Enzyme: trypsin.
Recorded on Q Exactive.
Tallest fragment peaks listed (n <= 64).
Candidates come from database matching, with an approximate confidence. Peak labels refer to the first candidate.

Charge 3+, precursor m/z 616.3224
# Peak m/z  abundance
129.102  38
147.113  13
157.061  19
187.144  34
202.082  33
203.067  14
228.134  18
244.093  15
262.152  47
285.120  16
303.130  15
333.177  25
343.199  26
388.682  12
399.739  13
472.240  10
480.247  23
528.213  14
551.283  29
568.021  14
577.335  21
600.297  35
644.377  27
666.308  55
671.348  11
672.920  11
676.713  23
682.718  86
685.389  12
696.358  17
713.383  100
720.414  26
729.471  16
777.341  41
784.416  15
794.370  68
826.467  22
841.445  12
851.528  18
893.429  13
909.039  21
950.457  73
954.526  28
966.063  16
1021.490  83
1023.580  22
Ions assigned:
ion	m/z
y1 +K	147.113
y3 +AD	333.177
y4 +F	480.247
y5 +A	551.283
y6 +D	666.308
y7 +Q	794.370
y8 +V	893.429
y9 +G	950.457
y10 +A	1021.490
b4	472.240
b5 +Q	600.297
b6 +L	713.383
b7 +I	826.467
b9 +AG	954.526
y1-H2O	129.102
y7-NH3	777.341
y7-H2O++	388.682
b6-NH3	696.358
b15-H2O++	784.416
a6	685.389
internal-VQ	228.134
internal-DQ	244.093
Candidates: {"LDKDQLIAGVQDAFADK": "99%"}
Chemical formula: C81H131N21O28
Calculated mass: 1845.9472 Da
Mass error: -1.0 ppm
Bonds covered: 12 of 16
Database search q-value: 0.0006